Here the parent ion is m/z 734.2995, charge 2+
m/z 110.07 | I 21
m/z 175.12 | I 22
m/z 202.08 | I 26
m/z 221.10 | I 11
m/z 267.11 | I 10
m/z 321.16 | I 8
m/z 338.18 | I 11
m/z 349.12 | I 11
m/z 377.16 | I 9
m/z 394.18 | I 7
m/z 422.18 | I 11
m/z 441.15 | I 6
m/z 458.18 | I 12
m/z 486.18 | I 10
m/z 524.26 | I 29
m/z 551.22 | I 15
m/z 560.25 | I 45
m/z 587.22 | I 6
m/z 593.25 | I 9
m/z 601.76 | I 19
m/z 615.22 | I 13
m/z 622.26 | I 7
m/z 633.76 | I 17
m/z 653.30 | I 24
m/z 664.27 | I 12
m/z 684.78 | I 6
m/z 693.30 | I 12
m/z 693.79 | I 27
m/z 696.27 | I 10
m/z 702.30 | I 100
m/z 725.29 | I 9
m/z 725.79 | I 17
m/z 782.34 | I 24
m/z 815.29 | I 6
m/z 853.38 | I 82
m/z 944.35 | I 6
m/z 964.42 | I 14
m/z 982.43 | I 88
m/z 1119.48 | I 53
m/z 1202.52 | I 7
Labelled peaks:
175.12: y1
338.18: y2
524.26: y3
653.30: y4
782.34: y5
853.38: y6
982.43: y7
1119.48: y8
560.25: y8++
633.76: y9++
202.08: b2
349.12: b3
486.18: b4
615.22: b5
815.29: b7
944.35: b8
321.16: y2-NH3
964.42: y7-H2O
1202.52: y9-CH4SO
601.76: y9-CH4SO++
422.18: b4-CH4SO
551.22: b5-CH4SO
622.26: b6-CH4SO
458.18: a4
587.22: a5
702.30: prec-CH4SO++
725.29: prec-H2O++
725.79: prec-NH3++
267.11: internal HE
110.07: immonium H
Candidates, best first:
* SNM[Oxidation]HEAEEWYR - 0.99
Modified residues: oxidation on M3
Monoisotopic mass: 1466.5885 Da
Mass error: -2.7 ppm
Organism: Homo sapiens

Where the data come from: Organism of origin: Homo sapiens. The technique used to fragment the peptides was HCD.